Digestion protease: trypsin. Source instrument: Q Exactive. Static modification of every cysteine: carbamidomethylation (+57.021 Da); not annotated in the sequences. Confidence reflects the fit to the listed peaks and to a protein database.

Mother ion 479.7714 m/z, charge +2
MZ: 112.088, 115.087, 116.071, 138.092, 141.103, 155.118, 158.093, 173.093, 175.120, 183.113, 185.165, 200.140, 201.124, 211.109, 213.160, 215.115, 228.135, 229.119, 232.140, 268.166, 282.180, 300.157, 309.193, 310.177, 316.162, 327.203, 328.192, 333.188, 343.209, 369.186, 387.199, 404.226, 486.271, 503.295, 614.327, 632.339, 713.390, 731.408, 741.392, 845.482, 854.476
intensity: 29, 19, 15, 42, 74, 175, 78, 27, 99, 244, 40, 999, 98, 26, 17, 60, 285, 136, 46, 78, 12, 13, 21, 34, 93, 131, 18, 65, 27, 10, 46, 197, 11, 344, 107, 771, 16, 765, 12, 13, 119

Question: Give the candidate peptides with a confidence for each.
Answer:
* NLVEVATGR (firm)

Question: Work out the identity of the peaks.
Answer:
175.120,y1
232.140,y2
333.188,y3
404.226,y4
503.295,y5
632.339,y6
731.408,y7
228.135,b2
327.203,b3
158.093,y1-NH3
215.115,y2-NH3
316.162,y3-NH3
387.199,y4-NH3
486.271,y5-NH3
614.327,y6-H2O
713.390,y7-H2O
211.109,b2-NH3
309.193,b3-H2O
310.177,b3-NH3
200.140,a2
173.093,int(AT)
185.165,int(LV-CO)
201.124,int(VE-CO)
213.160,int(LV)
229.119,int(VE)
300.157,int(EVA)
112.088,immonium R-NH3

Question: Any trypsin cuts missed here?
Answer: None.

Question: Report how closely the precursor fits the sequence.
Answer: The computed m/z is 479.7694; the error is therefore +4.1 ppm.

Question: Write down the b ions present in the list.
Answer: b2 and b3.

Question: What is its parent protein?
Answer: Ion-translocating oxidoreductase complex subunit C (rnfC, A0A0B7GX01, Treponema phagedenis), residues 248 to 256.